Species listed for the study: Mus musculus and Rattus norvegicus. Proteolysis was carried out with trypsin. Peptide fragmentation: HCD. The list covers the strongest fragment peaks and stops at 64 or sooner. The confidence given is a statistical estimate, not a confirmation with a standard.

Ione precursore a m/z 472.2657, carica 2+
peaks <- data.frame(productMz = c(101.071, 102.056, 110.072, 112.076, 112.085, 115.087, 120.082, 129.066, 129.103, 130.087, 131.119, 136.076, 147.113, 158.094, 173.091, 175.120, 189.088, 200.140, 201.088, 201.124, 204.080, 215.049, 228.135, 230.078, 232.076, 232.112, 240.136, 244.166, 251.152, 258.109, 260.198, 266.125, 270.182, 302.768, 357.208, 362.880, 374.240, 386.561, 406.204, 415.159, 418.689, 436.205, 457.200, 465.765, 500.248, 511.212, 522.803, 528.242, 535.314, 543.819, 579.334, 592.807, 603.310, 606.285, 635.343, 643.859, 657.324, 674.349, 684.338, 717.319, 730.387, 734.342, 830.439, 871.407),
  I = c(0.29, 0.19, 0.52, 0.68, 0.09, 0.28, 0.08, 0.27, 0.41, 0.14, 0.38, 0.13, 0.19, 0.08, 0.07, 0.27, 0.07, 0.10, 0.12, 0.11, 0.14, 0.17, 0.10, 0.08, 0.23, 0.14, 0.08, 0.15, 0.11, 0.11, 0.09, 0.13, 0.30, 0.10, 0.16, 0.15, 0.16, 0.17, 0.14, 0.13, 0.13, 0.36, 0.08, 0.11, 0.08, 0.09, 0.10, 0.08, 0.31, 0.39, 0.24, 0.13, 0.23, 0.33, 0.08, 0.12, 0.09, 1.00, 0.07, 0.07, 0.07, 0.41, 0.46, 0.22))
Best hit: LK[+27.9949]ANDNLK
Confidence: 0.80
Other contenders: [+27.9949]-LKANDNLK [0.10]
Positional isomers that this scan does not fully resolve.
Measured neutral mass: 942.517 Da
Ions assigned under the best match:
- 147.113: y1
- 260.198: y2
- 374.240: y3
- 603.310: y5
- 674.349: y6
- 830.439: y7
- 270.182: b2
- 228.135: b4 2+
- 684.338: b6
- 129.103: y1-H2O
- 130.087: y1-NH3
- 657.324: y6-NH3
- 415.159: int. ANDN